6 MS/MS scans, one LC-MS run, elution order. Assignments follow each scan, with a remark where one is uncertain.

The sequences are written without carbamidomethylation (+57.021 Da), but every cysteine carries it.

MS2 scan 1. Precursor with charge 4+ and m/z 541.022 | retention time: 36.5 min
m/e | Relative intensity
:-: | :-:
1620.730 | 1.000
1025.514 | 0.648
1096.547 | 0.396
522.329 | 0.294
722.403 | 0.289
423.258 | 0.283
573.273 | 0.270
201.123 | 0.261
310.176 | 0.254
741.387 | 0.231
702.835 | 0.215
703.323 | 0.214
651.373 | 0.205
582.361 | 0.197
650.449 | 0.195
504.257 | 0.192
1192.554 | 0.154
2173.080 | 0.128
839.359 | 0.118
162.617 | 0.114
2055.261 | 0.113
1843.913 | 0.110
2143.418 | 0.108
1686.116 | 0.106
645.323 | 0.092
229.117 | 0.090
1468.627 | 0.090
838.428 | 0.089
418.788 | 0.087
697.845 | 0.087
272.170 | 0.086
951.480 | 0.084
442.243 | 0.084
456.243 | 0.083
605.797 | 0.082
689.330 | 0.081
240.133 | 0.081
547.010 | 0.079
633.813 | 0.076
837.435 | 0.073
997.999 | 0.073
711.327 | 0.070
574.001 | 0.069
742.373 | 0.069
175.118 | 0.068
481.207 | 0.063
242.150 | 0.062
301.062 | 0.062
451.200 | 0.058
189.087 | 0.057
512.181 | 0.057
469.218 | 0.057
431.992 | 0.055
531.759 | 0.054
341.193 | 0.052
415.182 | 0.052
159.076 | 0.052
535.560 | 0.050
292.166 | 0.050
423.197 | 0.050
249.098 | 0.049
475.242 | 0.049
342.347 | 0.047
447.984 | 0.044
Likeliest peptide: GTVKPHSGFNANNDAEVLYK
Chance of being right: 0.99
Next best: none in contention
Mods: none; Calculated mass: 2160.0600 Da; Source protein: Annexin (LOC113044255, A0A6P6JJE6)
Fragment assignments: 159.076 (b2+); 240.133 (b3-H2O+); 242.150 (b5++); 292.166 (y2-H2O+); 310.176 (y2+); 415.182 (internal DAEV); 423.258 (y3+); 456.243 (b9++); 504.257 (b10-H2O++); 522.329 (y4+); 605.797 (b12++); 651.373 (y5+); 711.327 (b14-H2O++); 722.403 (y6+); 837.435 (y7+); 951.480 (y8+); 1025.514 (b10+); 1096.547 (b11+)

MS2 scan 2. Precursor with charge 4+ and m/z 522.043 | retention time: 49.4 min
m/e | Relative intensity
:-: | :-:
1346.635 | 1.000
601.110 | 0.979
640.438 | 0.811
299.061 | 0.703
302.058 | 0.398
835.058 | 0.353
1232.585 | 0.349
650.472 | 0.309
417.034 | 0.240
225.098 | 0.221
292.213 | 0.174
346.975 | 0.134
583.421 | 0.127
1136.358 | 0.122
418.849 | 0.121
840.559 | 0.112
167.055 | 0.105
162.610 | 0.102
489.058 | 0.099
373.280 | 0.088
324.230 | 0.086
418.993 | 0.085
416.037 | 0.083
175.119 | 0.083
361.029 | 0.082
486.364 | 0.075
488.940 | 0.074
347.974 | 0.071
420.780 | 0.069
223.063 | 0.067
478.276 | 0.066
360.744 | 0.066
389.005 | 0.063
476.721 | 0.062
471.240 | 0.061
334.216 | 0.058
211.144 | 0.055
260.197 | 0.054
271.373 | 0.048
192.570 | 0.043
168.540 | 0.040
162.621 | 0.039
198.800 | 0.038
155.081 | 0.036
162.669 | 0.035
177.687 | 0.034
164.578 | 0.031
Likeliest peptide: SHIKHNELTGDNVGPLILK
Chance of being right: 0.90
Next best: none in contention
Mods: none; Calculated mass: 2084.1378 Da
Fragment assignments: 225.098 (b2+); 260.197 (y2+); 292.213 (y5++); 324.230 (internal PLI); 373.280 (y3+); 486.364 (y4+); 583.421 (y5+); 640.438 (y6+); 1232.585 (b11+); 1346.635 (b12+)

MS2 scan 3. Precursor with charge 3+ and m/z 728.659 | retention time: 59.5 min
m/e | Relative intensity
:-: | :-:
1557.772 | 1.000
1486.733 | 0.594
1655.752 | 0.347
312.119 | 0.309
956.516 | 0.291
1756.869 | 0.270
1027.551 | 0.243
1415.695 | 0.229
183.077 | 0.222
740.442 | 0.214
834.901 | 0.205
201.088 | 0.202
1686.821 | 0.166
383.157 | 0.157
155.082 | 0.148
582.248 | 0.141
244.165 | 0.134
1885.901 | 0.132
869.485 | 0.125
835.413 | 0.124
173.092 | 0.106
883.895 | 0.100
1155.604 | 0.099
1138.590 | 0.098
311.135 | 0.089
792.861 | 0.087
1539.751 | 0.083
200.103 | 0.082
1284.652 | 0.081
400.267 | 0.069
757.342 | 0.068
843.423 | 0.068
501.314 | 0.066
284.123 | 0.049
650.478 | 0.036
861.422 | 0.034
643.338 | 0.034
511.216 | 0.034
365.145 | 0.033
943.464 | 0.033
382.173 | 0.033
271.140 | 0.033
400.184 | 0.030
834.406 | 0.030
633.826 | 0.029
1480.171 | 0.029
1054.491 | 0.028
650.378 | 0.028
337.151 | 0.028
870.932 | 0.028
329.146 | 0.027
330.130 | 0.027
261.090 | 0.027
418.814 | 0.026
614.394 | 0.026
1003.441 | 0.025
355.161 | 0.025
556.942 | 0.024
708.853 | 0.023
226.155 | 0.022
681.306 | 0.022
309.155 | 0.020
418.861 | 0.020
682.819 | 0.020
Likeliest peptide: EAEAQAAMEQASEGS(+79.97)LTRPK
Chance of being right: 0.95
Next best: none in contention
Mods: phosphorylation on S15; Calculated mass: 2182.9566 Da
Fragment assignments: 173.092 (a2+); 183.077 (b2-H2O+); 200.103 (internal AQ); 201.088 (b2+); 226.155 (y2-H2O+); 244.165 (y2+); 261.090 (internal ME); 271.140 (internal AQA); 311.135 (internal EAQ-H2O); 312.119 (b3-H2O+); 329.146 (internal EAQ); 330.130 (b3+); 383.157 (b4-H2O+); 400.184 (internal AEAQ); 400.267 (y3+); 501.314 (y4+); 511.216 (b5-H2O+); 582.248 (b6-H2O+); 614.394 (y5+); 682.819 (y12-H2O++); 740.442 (y7-H3PO4+); 757.342 (y13++); 792.861 (y14++); 843.423 (y16-H3PO4++); 869.485 (y8-H3PO4+); 883.895 (y16-NH3++); 943.464 (y18-H3PO4++); 956.516 (y9-H3PO4+); 1027.551 (y10-H3PO4+); 1054.491 (y9+); 1155.604 (y11-H3PO4+); 1284.652 (y12-H3PO4+); 1415.695 (y13-H3PO4+); 1486.733 (y14-H3PO4+); 1557.772 (y15-H3PO4+); 1655.752 (y15+); 1756.869 (y17-H3PO4+); 1885.901 (y18-H3PO4+)

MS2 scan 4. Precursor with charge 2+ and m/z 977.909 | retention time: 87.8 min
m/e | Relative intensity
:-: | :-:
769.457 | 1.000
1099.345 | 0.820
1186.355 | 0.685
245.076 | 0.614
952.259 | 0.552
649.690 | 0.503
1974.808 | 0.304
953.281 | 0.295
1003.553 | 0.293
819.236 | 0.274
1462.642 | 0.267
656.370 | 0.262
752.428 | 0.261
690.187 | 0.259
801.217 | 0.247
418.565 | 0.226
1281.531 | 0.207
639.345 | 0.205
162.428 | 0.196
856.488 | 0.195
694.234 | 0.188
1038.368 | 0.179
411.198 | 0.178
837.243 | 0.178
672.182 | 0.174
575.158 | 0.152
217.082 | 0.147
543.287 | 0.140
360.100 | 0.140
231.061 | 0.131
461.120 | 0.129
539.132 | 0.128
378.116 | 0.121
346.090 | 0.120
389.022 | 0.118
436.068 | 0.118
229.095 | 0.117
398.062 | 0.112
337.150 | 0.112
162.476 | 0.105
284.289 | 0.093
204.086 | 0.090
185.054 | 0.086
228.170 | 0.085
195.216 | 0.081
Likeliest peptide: VKNNSLLSFGGDDDDDED
Chance of being right: 0.90
Next best: none in contention
Mods: none; Calculated mass: 1953.8076 Da; Source protein: Uncharacterized protein KIAA1143 homolog (kiaa1143, A0A6P6R2E8)
Fragment assignments: 228.170 (b2+); 231.061 (internal DD); 245.076 (y2-H2O+); 346.090 (internal DDD); 360.100 (y3-H2O+); 378.116 (y3+); 543.287 (b5+); 639.345 (b6-NH3+); 656.370 (b6+); 752.428 (b7-NH3+); 769.457 (b7+); 856.488 (b8+); 952.259 (y9+); 1003.553 (b9+); 1099.345 (y10+); 1186.355 (y11+)

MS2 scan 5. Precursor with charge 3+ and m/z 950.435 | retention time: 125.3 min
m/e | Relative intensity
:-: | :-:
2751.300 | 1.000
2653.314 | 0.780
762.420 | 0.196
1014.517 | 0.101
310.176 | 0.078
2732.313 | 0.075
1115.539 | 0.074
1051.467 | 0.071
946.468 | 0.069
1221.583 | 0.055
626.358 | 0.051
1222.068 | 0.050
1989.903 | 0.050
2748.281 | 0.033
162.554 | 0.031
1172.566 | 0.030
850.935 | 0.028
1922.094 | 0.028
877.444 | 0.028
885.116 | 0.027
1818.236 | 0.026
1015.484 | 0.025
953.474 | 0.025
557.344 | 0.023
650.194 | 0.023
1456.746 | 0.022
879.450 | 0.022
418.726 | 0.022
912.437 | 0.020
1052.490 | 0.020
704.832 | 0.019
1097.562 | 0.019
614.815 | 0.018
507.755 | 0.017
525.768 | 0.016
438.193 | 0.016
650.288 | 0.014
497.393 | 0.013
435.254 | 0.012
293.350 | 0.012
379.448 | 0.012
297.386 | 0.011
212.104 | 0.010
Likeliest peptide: SISRIS(+79.97)S(+79.97)GSNPFLDITHDPNAAVYK
Chance of being right: 0.35
Next best: SISRIS(+79.97)SGS(+79.97)NPFLDITHDPNAAVYK (prob. 0.30); SISRISS(+79.97)GS(+79.97)NPFLDITHDPNAAVYK (prob. 0.10)
The peaks do not settle the modification site.
Fragment assignments, assuming the first: 310.176 (y2+); 507.755 (y9++); 557.344 (b5+); 614.815 (y11++); 626.358 (b6-H3PO4+); 704.832 (b13-H3PO4++); 762.420 (y7+); 850.935 (y15++); 877.444 (y8+); 1014.517 (y9+); 1051.467 (b10-H3PO4+); 1115.539 (y10+); 1221.583 (b23-H3PO4++); 1456.746 (y13+); 1989.903 (b18-H3PO4+)

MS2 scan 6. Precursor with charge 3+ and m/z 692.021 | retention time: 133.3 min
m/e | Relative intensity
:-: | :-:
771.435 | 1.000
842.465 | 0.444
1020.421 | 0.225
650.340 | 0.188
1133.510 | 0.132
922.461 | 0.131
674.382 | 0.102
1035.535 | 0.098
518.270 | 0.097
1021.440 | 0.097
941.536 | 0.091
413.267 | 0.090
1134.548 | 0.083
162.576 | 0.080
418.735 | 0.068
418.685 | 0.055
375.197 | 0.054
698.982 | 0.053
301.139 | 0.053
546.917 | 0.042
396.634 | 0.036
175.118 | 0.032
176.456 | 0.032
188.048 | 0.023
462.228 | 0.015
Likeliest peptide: RLNS(+79.97)EPWGLVAPSVLAER
Chance of being right: 0.90
Next best: none in contention
Mods: phosphorylation on S4; Calculated mass: 2073.0408 Da
Fragment assignments: 175.118 (y1+); 375.197 (y3+); 518.270 (b9-H3PO4++); 674.382 (y6+); 771.435 (y7+); 842.465 (y8+); 922.461 (b8-H3PO4+); 941.536 (y9+); 1020.421 (b8+); 1035.535 (b9-H3PO4+); 1133.510 (b9+)

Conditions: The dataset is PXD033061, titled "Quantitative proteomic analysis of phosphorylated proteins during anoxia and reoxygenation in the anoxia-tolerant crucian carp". Organism of origin: Carassius carassius. The study asks how protein phosphorylation in the brain and liver of the anoxia-tolerant crucian carp changes during anoxia and reoxygenation. Fish were kept 5 days in normoxia, 5 days in anoxia, or 5 days in anoxia followed by 1 day of reoxygenation, and phosphopeptides were quantified label-free. This deposit holds only brain runs. Recorded for this sample: material: brain; extract: phosphopeptides (TiO2 enrichment). The proteins underwent trypsin digestion. Instrument | Q Exactive.